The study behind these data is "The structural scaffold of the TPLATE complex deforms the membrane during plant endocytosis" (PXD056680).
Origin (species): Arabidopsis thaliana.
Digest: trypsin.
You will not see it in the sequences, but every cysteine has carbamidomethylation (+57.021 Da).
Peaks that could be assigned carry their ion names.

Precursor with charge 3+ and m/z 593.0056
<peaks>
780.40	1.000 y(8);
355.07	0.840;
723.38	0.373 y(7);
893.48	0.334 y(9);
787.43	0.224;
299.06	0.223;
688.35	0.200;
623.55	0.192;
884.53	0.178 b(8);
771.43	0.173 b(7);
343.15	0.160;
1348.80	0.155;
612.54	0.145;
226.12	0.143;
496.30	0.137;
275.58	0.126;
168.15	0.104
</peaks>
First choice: SFNVPLLLLGGGGYTIR, 90%
Elemental formula: C83H133N21O22
Calculated mass: 1775.9934 Da
Backbone bonds with an ion: 4 of 16
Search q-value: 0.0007
Order not fixed by the main ion series: S1-L7, G11-R17